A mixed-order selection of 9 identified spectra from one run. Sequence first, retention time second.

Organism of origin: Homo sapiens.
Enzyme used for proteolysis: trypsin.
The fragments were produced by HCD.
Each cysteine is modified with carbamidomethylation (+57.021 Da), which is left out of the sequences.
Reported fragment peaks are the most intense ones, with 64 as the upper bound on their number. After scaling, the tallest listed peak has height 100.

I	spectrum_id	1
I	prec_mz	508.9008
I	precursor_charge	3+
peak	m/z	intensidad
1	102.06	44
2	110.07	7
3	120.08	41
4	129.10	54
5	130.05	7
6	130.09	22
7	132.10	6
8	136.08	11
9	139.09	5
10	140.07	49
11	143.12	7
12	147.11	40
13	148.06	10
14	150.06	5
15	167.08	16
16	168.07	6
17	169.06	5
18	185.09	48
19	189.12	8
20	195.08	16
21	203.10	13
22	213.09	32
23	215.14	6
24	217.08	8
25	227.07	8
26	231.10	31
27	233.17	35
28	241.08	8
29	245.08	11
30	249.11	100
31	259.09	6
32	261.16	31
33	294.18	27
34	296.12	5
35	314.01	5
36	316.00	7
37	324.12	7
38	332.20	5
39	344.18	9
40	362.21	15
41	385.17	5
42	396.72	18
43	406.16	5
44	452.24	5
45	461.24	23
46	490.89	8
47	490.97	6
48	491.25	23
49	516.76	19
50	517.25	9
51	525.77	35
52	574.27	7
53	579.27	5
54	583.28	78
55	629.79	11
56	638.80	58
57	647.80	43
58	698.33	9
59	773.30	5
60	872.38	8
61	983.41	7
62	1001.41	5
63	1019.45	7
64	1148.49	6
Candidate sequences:
* ETEDEEERNVFK, firm, 99%
Fragment annotation:
102.06 → a1
120.08 → immonium F
129.10 → y1-H2O
130.09 → y1-NH3
147.11 → y1
203.10 → a2
213.09 → b2-H2O
217.08 → ED-CO internal
227.07 → ED-H2O internal
231.10 → b2
241.08 → EE-H2O internal
245.08 → ED internal
259.09 → EE internal
294.18 → y2
332.20 → y5++
396.72 → y6++
452.24 → y7-H2O++
461.24 → y7++
516.76 → y8-H2O++
517.25 → y8-NH3++
525.77 → y8++
574.27 → y9-H2O++
583.28 → y9++
638.80 → y10-H2O++
647.80 → y10++
698.33 → y11++
RT (min): 59.8

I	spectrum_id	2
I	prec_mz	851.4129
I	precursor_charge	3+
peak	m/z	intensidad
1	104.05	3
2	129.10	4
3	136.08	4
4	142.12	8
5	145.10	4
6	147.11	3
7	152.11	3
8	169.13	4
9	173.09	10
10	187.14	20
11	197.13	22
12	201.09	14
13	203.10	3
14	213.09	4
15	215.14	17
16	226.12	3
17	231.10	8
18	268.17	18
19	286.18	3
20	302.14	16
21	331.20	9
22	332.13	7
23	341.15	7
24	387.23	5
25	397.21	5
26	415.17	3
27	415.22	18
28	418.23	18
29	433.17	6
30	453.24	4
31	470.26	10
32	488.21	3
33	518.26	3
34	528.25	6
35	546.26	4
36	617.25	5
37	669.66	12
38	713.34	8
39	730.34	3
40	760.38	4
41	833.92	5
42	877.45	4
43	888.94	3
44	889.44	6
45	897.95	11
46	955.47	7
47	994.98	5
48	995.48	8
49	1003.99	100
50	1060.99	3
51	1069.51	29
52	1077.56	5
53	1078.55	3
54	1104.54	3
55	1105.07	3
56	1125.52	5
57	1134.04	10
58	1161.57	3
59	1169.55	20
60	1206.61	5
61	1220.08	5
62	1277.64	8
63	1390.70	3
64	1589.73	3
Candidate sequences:
* LTAEMPDQFEIAETVSRTDSPSK, firm, 99%
Fragment annotation:
104.05 → immonium M
129.10 → y1-H2O
145.10 → TA-CO internal
147.11 → y1
173.09 → TA internal
187.14 → a2
197.13 → b2-H2O
201.09 → AE internal
203.10 → ET-CO internal
213.09 → PD internal
215.14 → b2
231.10 → ET internal
268.17 → b3-H2O
286.18 → b3
302.14 → TAE internal
331.20 → y3
332.13 → AEM internal
341.15 → PDQ internal
387.23 → a4
397.21 → b4-H2O
415.22 → b4
418.23 → y4
433.17 → TAEM internal
488.21 → PDQF internal
518.26 → a5
528.25 → b5-H2O
546.26 → b5
730.34 → PDQFEI internal
760.38 → y14++
833.92 → y15++
877.45 → y8
888.94 → y16-H2O++
889.44 → y16-NH3++
897.95 → y16++
955.47 → y17++
994.98 → y18-H2O++
995.48 → y18-NH3++
1003.99 → y18++
1060.99 → y19-NH3++
1069.51 → y19++
1077.56 → y10
1125.52 → y20-NH3++
1134.04 → y20++
1169.55 → y21++
1206.61 → y11
1220.08 → y22++
1277.64 → y12
RT (min): 154.2

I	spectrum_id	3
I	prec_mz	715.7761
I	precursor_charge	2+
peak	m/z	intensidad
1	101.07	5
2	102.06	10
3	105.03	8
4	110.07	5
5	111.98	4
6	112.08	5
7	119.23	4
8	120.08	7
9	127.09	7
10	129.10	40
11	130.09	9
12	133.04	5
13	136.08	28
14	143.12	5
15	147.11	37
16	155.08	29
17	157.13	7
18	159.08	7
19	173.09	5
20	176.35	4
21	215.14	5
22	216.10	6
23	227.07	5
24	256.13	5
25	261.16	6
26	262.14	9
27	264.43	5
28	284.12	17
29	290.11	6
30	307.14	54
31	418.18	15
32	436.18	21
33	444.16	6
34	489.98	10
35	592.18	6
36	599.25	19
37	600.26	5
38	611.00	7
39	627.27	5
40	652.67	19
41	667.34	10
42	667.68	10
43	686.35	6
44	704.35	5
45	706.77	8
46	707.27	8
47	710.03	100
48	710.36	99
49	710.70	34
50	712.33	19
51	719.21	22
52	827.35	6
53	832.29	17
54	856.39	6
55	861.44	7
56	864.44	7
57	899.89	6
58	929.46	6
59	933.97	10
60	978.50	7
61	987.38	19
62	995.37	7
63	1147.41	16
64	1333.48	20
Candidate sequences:
* PGECCDLYECK, firm, 99%
Fragment annotation:
102.06 → immonium E
127.09 → a2
129.10 → y1-H2O
130.09 → y1-NH3
133.04 → immonium C(cam)
136.08 → immonium Y
147.11 → y1
155.08 → b2
256.13 → a3
284.12 → b3
290.11 → y2-NH3
307.14 → y2
418.18 → y3-H2O
436.18 → y3
444.16 → b4
599.25 → y4
706.77 → precursor-H2O++
707.27 → precursor-NH3++
712.33 → y5
719.21 → b6
827.35 → y6
832.29 → b7
987.38 → y7
995.37 → b8
1147.41 → y8
1333.48 → y10
RT (min): 61.0

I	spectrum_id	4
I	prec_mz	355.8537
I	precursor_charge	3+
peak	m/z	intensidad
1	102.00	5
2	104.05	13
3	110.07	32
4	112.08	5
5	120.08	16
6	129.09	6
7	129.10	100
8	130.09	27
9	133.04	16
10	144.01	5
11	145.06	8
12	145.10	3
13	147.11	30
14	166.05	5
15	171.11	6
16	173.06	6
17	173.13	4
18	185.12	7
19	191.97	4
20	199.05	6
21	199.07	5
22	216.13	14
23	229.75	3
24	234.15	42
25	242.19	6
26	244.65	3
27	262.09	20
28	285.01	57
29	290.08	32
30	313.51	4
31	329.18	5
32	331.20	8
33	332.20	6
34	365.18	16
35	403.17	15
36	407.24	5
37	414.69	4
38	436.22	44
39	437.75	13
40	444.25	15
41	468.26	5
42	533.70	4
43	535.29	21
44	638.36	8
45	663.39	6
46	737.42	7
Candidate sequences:
* CEIKVAMSK, firm, 99%
Fragment annotation:
104.05 → immonium M
129.10 → y1-H2O
130.09 → y1-NH3
133.04 → a1
147.11 → y1
171.11 → VA internal
216.13 → y2-H2O
234.15 → y2
242.19 → IK internal
262.09 → a2
290.08 → b2
332.20 → y6++
365.18 → y3
403.17 → b3
436.22 → y4
444.25 → y8-H2O++
535.29 → y5
663.39 → y6
RT (min): 52.2

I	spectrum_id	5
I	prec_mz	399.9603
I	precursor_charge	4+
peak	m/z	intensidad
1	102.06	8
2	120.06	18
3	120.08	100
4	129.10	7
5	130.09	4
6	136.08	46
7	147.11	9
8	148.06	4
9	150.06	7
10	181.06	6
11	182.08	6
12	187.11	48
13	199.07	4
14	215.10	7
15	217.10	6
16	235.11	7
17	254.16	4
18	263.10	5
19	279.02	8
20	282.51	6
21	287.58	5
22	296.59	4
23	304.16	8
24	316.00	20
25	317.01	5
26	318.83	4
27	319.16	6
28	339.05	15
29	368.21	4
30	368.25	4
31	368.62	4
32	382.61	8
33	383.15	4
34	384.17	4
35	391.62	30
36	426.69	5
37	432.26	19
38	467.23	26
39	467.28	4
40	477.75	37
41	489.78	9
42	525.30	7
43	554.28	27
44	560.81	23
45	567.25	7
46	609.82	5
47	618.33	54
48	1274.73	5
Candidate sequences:
* FDVDAADEKFRRK, firm, 99%
Fragment annotation:
102.06 → immonium E
120.08 → immonium F
129.10 → y1-H2O
130.09 → y1-NH3
147.11 → y1
235.11 → a2
263.10 → b2
432.26 → y6++
489.78 → y7++
525.30 → y8++
560.81 → y9++
609.82 → y10-NH3++
618.33 → y10++
RT (min): 69.4

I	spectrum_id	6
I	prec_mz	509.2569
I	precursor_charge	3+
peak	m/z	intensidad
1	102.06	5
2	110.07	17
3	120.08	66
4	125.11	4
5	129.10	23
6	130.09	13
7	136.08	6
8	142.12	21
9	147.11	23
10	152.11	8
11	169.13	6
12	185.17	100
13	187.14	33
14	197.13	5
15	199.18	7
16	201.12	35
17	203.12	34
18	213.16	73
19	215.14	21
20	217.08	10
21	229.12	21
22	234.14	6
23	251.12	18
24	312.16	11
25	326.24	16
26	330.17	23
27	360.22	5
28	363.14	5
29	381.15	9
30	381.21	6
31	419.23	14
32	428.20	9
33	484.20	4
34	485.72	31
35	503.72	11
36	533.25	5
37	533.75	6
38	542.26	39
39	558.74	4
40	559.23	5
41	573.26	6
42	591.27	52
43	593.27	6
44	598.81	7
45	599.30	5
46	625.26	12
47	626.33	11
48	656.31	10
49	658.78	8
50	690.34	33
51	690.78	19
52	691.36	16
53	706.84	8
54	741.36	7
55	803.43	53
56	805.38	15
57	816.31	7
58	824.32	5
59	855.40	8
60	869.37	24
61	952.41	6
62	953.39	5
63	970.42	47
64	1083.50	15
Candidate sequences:
* LTDIIN(deam)NDHENVK, firm, 99%
Fragment annotation:
102.06 → immonium E
110.07 → immonium H
129.10 → y1-H2O
130.09 → y1-NH3
147.11 → y1
187.14 → a2
197.13 → b2-H2O
215.14 → b2
312.16 → b3-H2O
330.17 → b3
360.22 → y3
363.14 → HEN-H2O internal
381.15 → HEN internal
428.20 → y7++
485.72 → y8++
533.25 → y9-H2O++
533.75 → y9-H2O++ iso1
542.26 → y9++
598.81 → y10++
626.33 → y5
656.31 → y11++
706.84 → y12++
741.36 → y6
855.40 → y7
952.41 → y8-H2O
953.39 → y8-NH3
970.42 → y8
1083.50 → y9
RT (min): 75.2

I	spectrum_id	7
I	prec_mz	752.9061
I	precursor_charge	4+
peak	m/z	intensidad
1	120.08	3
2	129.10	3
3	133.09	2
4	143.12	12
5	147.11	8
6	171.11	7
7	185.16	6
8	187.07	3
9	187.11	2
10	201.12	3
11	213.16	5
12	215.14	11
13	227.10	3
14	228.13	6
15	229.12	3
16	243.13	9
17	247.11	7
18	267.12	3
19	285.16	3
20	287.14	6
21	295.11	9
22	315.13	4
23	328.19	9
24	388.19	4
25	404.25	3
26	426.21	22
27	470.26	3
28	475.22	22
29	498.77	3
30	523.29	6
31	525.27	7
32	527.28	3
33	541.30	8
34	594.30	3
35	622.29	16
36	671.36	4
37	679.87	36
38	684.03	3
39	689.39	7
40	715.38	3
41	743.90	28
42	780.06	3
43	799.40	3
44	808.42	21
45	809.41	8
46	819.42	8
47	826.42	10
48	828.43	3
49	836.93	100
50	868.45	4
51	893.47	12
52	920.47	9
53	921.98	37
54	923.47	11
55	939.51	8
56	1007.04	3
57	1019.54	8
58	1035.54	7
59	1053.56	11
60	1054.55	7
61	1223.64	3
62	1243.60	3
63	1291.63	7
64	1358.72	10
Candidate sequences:
* EIINAIDGIGGLGIGEGAPEIVTGSRDGTVK, firm, 99%
Fragment annotation:
129.10 → y1-H2O
143.12 → GI-CO internal
147.11 → y1
171.11 → GI internal
185.16 → IV-CO internal
187.07 → GE internal
201.12 → VT internal
213.16 → IV internal
215.14 → a2
227.10 → PE internal
228.13 → IN internal
229.12 → ID internal
243.13 → b2
285.16 → GIGG internal
315.13 → GEGA internal
404.25 → y4
470.26 → b4
523.29 → b5-H2O
541.30 → b5
671.36 → y13-NH3++
679.87 → y13++
715.38 → y14++
743.90 → y15++
799.40 → y16-H2O++
808.42 → y16++
809.41 → b8-NH3
819.42 → y8
826.42 → b8
828.43 → y17-NH3++
836.93 → y17++
893.47 → y18++
920.47 → y9
921.98 → y19++
939.51 → b9
1007.04 → y21++
1019.54 → y10
1035.54 → y22++
1053.56 → b11
1223.64 → b13
1358.72 → y13
RT (min): 202.5

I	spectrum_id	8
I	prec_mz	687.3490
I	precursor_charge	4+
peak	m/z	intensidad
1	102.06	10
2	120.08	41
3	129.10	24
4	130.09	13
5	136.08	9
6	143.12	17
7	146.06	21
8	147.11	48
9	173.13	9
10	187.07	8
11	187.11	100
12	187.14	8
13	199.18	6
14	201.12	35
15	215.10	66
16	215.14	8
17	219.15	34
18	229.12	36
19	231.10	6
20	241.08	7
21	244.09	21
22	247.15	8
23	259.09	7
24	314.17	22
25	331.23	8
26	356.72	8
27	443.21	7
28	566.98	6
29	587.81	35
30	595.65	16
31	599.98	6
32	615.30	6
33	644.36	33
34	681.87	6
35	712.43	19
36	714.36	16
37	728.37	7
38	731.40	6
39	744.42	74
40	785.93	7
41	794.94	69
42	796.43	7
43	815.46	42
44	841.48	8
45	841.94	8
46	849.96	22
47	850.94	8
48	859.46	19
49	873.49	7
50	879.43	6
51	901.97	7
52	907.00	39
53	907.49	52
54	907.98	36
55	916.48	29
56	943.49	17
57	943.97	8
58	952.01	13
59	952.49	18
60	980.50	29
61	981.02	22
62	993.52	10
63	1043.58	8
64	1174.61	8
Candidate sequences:
* DVVENGETADQTLSLMEQLRGEALK, firm, 99%
Fragment annotation:
102.06 → immonium E
129.10 → y1-H2O
130.09 → y1-NH3
147.11 → y1
173.13 → LS-CO internal
187.07 → GE internal
187.11 → a2
187.14 → TL-CO internal
201.12 → LS internal
215.10 → b2
215.14 → TL internal
229.12 → VE internal
231.10 → ET internal
244.09 → EN internal
314.17 → b3
331.23 → y3
443.21 → b4
587.81 → y10++
644.36 → y11++
744.42 → y13++
785.93 → y14-H2O++
794.94 → y14++
849.96 → y15-H2O++
907.49 → y16-H2O++
907.98 → y16-NH3++
916.48 → y16++
943.49 → y17-NH3++
952.01 → y17++
993.52 → y18-H2O++
1043.58 → y9
1174.61 → y10
RT (min): 206.5

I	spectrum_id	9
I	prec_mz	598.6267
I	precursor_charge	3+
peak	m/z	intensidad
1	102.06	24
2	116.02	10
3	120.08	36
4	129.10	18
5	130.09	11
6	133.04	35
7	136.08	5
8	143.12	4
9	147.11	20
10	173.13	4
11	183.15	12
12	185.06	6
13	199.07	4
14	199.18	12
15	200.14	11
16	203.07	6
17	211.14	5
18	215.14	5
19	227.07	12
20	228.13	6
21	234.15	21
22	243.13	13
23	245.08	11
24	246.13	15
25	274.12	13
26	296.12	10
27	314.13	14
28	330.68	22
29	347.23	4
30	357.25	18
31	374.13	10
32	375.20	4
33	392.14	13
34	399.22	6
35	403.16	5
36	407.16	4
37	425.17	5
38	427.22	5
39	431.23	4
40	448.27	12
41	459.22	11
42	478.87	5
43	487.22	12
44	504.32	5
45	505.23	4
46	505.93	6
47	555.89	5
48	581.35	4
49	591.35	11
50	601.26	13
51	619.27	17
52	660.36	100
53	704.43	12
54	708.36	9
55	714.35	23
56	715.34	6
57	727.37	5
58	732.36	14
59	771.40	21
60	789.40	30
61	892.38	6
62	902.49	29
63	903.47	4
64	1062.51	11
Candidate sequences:
* EDFLNICIEPDTISK, firm, 99%
Fragment annotation:
102.06 → a1
120.08 → immonium F
129.10 → y1-H2O
130.09 → y1-NH3
133.04 → immonium C(cam)
147.11 → y1
200.14 → LN-CO internal
215.14 → TI internal
227.07 → b2-H2O
228.13 → LN internal
234.15 → y2
243.13 → IE internal
245.08 → b2
246.13 → IC-CO internal
274.12 → IC internal
296.12 → PDT-H2O internal
314.13 → PDT internal
330.68 → y6++
347.23 → y3
374.13 → b3-H2O
375.20 → FLN internal
392.14 → b3
427.22 → PDTI internal
448.27 → y4
487.22 → b4-H2O
505.23 → b4
601.26 → b5-H2O
619.27 → b5
660.36 → y6
714.35 → b6-H2O
715.34 → b6-NH3
732.36 → b6
771.40 → y7-H2O
789.40 → y7
892.38 → b7
902.49 → y8
1062.51 → y9
RT (min): 184.9